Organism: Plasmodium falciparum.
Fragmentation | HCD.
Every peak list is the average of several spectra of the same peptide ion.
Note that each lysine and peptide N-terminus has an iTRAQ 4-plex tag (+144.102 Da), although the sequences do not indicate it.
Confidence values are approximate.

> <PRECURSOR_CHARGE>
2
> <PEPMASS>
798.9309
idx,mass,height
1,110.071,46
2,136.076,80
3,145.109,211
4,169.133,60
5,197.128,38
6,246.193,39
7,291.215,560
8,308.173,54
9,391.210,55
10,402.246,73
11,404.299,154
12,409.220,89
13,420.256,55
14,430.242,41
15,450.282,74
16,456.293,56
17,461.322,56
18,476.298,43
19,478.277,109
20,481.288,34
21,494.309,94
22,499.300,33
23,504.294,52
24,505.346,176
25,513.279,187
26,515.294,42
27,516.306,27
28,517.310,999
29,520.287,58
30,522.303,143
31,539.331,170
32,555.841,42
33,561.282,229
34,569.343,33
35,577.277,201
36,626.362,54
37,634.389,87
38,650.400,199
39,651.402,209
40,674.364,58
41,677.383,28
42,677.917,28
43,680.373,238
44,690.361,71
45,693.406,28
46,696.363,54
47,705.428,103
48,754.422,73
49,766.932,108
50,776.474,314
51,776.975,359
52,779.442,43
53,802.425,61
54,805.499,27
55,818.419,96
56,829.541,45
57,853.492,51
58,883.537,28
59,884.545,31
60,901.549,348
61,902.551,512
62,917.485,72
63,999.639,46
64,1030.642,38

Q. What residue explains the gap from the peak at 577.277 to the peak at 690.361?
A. Gap: 113.084 | Match: leucine or isoleucine (L/I) | Residue mass: 113.084

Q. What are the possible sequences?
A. LM(+15.99)GDIQVYPEK [near certain]

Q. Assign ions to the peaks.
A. Imm-Y (136.076) | intact tag (145.109) | y1 (291.215) | y2-H2O (402.246) | y2 (420.256) | y3-H2O (499.300) | b4-CH4SO (513.279) | y3 (517.310) | b4 (577.277) | b5-CH4SO (626.362) | y4 (680.373) | b5 (690.361) | b6-CH4SO (754.422) | prec-CH4SO 2+ (766.932) | y5 (779.442) | b6 (818.419) | b7-CH4SO (853.492) | b7 (917.485)

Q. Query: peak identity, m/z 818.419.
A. Ion b6 is the peak at m/z 818.419: the first 6 residues (LMGDIQ), charge 1+.

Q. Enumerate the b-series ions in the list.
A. b4, b5, b6 and b7.

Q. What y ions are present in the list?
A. y1, y2, y3, y4 and y5.